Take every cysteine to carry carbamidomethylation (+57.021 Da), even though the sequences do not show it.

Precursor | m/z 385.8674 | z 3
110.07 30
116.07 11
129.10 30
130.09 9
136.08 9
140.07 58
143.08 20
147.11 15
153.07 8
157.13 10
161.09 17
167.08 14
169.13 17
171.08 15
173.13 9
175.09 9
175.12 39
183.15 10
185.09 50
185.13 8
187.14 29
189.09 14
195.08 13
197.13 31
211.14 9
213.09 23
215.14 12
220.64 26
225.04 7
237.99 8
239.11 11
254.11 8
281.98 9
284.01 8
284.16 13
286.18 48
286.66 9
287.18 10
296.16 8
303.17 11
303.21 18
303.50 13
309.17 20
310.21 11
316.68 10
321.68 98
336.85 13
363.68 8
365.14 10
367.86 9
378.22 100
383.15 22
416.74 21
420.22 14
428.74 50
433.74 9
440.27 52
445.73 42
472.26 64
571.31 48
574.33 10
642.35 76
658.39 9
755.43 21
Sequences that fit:
1. (pyro)-QTSTLAMHKR [99%]
Precursor error: -5.4 ppm; Intensity explained: 60%; Bond coverage: 8 of 9; Protein: Zinc finger protein 76 (ZNF76, P36508); Position in protein: 356-365; Order not shown by the fragments: Q1-T2
Labelled peaks: imm H = 110.07, int. LA-CO = 157.13, int. TS-CO = 161.09, int. TS-H2O = 171.08, y1 = 175.12, a2 = 185.09, int. LA = 185.13, int. TL-CO = 187.14, int. TS = 189.09, b2-H2O = 195.08, int. TL-H2O = 197.13, b2 = 213.09, int. TL = 215.14, y3^2+ = 220.64, y2 = 303.21, y5^2+ = 321.68, y6^2+ = 378.22, b4-H2O = 383.15, y7^2+ = 428.74, y3 = 440.27, y8^2+ = 472.26, y4 = 571.31, y5 = 642.35, y6 = 755.43

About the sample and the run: Origin (species): Homo sapiens. Proteins were cut into peptides with trypsin. Which fragmentation method? HCD.